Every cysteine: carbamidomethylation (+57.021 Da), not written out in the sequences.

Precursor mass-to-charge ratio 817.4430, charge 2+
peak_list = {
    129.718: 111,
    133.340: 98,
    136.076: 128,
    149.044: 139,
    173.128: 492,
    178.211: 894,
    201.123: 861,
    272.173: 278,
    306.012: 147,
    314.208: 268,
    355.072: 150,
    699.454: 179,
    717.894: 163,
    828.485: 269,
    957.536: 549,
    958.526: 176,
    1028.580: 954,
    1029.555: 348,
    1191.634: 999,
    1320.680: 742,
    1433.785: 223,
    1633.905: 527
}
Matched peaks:
1191.634	y10+
1028.580	y9+
201.123	b2+
1320.680	y11+
957.536	y8+
173.128	a2+
272.173	y2+
828.485	y7+
314.208	b3+
1433.785	y12+
699.454	y6+
136.076	Y immonium
Peptide matches:
- SLLEYAEESLKVPR 60%
- SLLEYAEESIKVPR 40%
Mass alone cannot separate the I and L versions.

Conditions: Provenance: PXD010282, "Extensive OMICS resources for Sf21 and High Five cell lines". Organisms in this study: Spodoptera frugiperda and Trichoplusia ni. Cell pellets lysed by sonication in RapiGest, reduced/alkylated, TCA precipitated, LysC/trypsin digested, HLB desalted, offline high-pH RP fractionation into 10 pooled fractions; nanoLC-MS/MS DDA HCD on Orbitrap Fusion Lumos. Experimental condition: strain: High Five; material: cells; extract: tryptic peptides, high pH reversed-phase prefractionated; method: MaxQuant Andromeda peak list, HCD FTMS. For digestion, trypsin was used. Fragments with a clear isotope pattern were recalculated as singly charged ions.